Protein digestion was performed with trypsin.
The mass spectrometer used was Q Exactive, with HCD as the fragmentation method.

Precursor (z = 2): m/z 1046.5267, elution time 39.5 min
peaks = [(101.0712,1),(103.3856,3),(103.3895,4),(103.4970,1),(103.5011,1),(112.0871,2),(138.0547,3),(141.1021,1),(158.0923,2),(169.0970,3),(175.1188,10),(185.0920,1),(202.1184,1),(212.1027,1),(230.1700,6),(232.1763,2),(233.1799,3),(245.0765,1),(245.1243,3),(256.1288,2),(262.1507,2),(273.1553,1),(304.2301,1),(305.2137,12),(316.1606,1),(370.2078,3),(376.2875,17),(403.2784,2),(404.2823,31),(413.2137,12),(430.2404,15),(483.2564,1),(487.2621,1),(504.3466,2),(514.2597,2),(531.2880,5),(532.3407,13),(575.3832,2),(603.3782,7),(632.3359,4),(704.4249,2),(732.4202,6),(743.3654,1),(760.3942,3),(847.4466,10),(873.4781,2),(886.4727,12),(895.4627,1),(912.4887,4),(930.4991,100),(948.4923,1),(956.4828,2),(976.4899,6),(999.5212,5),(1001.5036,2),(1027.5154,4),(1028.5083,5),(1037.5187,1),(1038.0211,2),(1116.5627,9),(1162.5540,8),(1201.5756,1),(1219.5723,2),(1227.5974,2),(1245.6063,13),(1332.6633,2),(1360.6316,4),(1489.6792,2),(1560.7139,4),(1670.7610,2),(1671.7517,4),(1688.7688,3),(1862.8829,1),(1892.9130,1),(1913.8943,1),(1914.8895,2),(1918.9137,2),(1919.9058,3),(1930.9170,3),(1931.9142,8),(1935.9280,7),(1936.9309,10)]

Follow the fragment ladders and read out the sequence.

For precursor m/z 1046.5267 and charge 2+: neutral mass 2091.039 Da.

y series, C-terminal residue first, counted from water plus a proton (19.018):
y1 175.1188: +156.1010 = R
y2 262.1507: +87.0319 = S
y4 430.2404: +168.0897 = possibly A + P
y5 531.2880: +101.0476 = T
y6 632.3359: +101.0479 = T
y7 760.3942: +128.0583 = Q
y8 873.4781: +113.0839 = L/I
y9 930.4991: +57.0210 = G
y(n) 1116.5627: +186.0636 = possibly W, or A + D, or E + G
y(n) 1245.6063: +129.0436 = E
y(n) 1360.6316: +115.0253 = D
y(n) 1489.6792: +129.0476 = E
y(n) 1560.7139: +71.0347 = A
y(n) 1688.7688: +128.0549 = Q
Delta (MH+ - last y): 403.28 = V with the terminal +304.21

b-ion series, N-terminus onward, starting at 1.007 (a proton):
b1 404.2823: +403.2750 = V with the terminal +304.21
b2 532.3407: +128.0584 = Q
b3 603.3782: +71.0375 = A
b4 732.4202: +129.0420 = E
b5 847.4466: +115.0264 = D
b6 976.4899: +129.0433 = E
b(n) 1162.5540: +186.0641 = possibly W, or A + D, or E + G
b(n) 1219.5723: +57.0183 = G
b(n) 1332.6633: +113.0910 = L/I

That gives [TMTpro]-VQAEDE(186.0641 Da)GLQTT(168.0897 Da)SR; these steps do not settle the rest. Any L could be I.

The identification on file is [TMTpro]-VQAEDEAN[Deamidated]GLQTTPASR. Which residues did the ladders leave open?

AN[Deamidated] weighs 186.064, for the gap of 186.0641.
PA weighs 168.090, for the gap of 168.0897.
The whole peptide comes to 2091.040 Da, against 2091.039 measured.

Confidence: firm, 99%
Fragment ions: 101.0712 (imm Q), 112.0871 (imm R-NH3), 141.1021 (internal PA-CO), 158.0923 (y(1)-NH3+), 169.0970 (internal PA), 175.1188 (y(1)+), 245.0765 (internal ED), 245.1243 (y(2)-NH3+), 256.1288 (internal PAS), 262.1507 (y(2)+), 305.2137 (tag ion), 316.1606 (y(3)-NH3+), 376.2875 (a(1)+), 404.2823 (b(1)+), 413.2137 (y(4)-NH3+), 430.2404 (y(4)+), 504.3466 (a(2)+), 514.2597 (y(5)-NH3+), 531.2880 (y(5)+), 532.3407 (b(2)+), 575.3832 (a(3)+), 603.3782 (b(3)+), 632.3359 (y(6)+), 704.4249 (a(4)+), 732.4202 (b(4)+), 743.3654 (y(7)-NH3+), 760.3942 (y(7)+), 847.4466 (b(5)+), 873.4781 (y(8)+), 912.4887 (y(9)-H2O+), 930.4991 (y(9)+), 948.4923 (a(6)+), 976.4899 (b(6)+), 1027.5154 (y(10)-H2O+), 1028.5083 (y(10)-NH3+), 1037.5187 (parent-H2O++), 1038.0211 (parent-NH3++), 1116.5627 (y(11)+), 1162.5540 (b(8)+), 1201.5756 (b(9)-H2O+), 1219.5723 (b(9)+), 1227.5974 (y(12)-H2O+), 1245.6063 (y(12)+), 1332.6633 (b(10)+), 1360.6316 (y(13)+), 1489.6792 (y(14)+), 1560.7139 (y(15)+), 1670.7610 (y(16)-H2O+), 1671.7517 (y(16)-NH3+), 1688.7688 (y(16)+)